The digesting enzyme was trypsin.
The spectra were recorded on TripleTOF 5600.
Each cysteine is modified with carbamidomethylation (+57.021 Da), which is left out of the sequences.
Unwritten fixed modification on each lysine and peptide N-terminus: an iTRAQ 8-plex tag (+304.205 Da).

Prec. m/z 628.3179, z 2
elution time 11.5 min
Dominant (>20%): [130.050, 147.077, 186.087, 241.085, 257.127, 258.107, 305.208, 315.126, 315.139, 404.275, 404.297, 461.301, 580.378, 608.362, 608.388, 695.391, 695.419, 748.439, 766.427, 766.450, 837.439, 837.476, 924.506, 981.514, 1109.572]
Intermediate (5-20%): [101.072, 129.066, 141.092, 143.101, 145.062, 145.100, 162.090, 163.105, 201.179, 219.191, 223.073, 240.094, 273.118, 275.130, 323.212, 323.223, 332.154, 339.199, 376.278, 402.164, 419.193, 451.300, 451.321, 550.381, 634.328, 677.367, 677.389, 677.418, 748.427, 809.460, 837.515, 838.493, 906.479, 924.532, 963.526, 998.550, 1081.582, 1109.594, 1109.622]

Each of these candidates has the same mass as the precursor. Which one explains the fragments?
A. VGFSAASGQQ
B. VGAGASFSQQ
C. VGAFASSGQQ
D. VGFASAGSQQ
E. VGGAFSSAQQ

A. Number of matched b and y ions: 13 for A, 6 for B, 10 for C, 10 for D and 6 for E.

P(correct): 99%
Interpreted peaks: 147.08 = y1 | 404.28 = b1 | 837.48 = b6 | 130.05 = y1-NH3 | 461.30 = b2 | 258.11 = y2-NH3 | 766.45 = b5 | 608.36 = b3 | 695.39 = b4 | 315.13 = y3-NH3 | 580.38 = a3 | 305.21 = cleaved tag | 257.13 = y2-H2O | 981.51 = b8 | 924.51 = b7 | 186.09 = int. GQ | 273.12 = int. SGQ | 402.16 = y4-NH3 | 677.39 = b4-H2O | 748.43 = b5-H2O | 145.06 = int. SG | 906.48 = b7-H2O | 419.19 = y4 | 1081.58 = a9 | 101.07 = imm. Q | 838.49 = b6 isotope | 332.15 = y3 | 275.13 = y2 | 376.28 = a1 | 963.53 = b8-H2O | 1109.59 = b9 | 129.07 = y1-H2O